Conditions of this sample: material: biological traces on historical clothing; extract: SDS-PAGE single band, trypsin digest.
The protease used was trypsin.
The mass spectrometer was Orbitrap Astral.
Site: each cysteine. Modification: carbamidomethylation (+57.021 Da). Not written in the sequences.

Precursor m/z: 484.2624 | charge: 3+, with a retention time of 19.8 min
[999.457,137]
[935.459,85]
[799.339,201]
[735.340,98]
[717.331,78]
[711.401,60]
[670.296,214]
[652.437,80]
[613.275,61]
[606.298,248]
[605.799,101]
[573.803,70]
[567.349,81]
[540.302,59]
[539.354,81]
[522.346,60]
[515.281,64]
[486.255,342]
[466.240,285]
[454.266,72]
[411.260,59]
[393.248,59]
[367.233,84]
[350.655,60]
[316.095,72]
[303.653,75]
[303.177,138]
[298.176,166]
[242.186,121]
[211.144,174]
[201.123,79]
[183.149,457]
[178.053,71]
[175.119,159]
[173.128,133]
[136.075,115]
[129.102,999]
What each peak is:
Y immonium	136.08
y1	175.12
b2	242.19
internal PIS	298.18
y2	303.18
internal PISL	411.26
y3	466.24
b5	539.35
internal PISLE	540.30
y5-CH4SO	606.30
y4	613.28
b6	652.44
y5	670.30
y6-CH4SO	735.34
y6	799.34
y8-CH4SO	935.46
y8	999.46
Top candidate: IKPISLEGM[Oxidation]YQR (prob. 99%)
PTMs: oxidation on M9
Molecular formula: C64H107N17O19S
Calculated monoisotopic mass: 1449.7650 Da
Precursor error: +0.3 ppm
Explained intensity: 42%
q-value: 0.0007
Measured neutral mass: 1449.765 Da
Order not shown by the fragments: I1-K2, P3-I4